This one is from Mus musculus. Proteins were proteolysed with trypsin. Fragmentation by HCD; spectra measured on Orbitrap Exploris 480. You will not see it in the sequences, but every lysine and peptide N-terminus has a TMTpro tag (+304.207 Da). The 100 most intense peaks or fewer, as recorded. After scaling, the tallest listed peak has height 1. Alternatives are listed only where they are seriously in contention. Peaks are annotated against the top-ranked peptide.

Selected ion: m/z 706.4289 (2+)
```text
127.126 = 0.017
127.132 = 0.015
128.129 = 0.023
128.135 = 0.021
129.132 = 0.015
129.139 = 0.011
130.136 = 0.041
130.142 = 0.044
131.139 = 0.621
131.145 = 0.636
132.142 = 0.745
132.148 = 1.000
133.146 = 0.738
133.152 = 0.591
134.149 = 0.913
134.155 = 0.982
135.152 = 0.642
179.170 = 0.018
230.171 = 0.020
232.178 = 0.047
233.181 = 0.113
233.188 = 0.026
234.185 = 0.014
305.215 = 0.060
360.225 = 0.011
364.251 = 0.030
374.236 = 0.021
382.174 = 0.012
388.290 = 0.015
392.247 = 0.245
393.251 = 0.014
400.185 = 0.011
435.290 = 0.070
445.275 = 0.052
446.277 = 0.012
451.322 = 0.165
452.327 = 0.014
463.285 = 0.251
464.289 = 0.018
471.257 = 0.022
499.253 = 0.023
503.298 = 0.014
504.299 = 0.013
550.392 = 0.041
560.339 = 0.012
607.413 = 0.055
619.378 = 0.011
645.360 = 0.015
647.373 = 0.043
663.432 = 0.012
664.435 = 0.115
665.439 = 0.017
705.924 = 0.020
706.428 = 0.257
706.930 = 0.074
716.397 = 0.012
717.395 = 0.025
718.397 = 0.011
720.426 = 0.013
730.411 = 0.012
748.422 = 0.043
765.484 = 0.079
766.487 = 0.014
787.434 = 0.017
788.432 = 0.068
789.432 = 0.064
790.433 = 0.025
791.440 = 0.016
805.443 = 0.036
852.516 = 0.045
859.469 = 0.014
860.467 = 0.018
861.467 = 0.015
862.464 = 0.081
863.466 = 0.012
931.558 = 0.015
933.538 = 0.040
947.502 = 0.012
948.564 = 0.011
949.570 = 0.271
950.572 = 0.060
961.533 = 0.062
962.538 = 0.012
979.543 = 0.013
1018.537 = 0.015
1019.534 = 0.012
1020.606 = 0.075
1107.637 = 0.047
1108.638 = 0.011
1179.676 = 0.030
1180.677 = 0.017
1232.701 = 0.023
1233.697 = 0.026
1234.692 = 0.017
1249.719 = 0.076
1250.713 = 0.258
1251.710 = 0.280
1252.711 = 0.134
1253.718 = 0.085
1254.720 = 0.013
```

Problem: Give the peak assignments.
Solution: 127.126 reporter, 127.132 reporter, 128.129 reporter, 128.135 reporter, 129.132 reporter, 129.139 reporter, 130.136 reporter, 130.142 reporter, 131.139 reporter, 131.145 reporter, 132.142 reporter, 132.148 reporter, 133.146 reporter, 133.152 reporter, 134.149 reporter, 134.155 reporter, 135.152 reporter, 305.215 intact tag, 364.251 a1, 374.236 y5-H2O 2+, 392.247 b1, 393.251 b1 13C, 400.185 int. PSTGG, 435.290 a2, 445.275 b2-H2O, 446.277 b2-H2O 13C, 451.322 y1, 452.327 y1 13C, 463.285 b2, 464.289 b2 13C, 499.253 int. PSTGGV, 550.392 y2, 560.339 b3, 607.413 y3, 619.378 a4, 647.373 b4, 664.435 y4, 665.439 y4 13C, 706.428 parent 2+, 706.930 parent 2+ 13C, 720.426 a5, 730.411 b5-H2O, 748.422 b5, 765.484 y5, 766.487 y5 13C, 787.434 b6-H2O, 805.443 b6, 852.516 y6, 862.464 b7, 863.466 b7 13C, 931.558 y7-H2O, 933.538 a8, 949.570 y7, 950.572 y7 13C, 961.533 b8, 962.538 b8 13C, 1020.606 y8

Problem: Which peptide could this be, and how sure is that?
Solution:
#1 SAPSTGGVK, secure

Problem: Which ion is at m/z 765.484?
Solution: m/z 765.484 is labelled y5, which refers to the last 5 residues (TGGVK), charge 1+.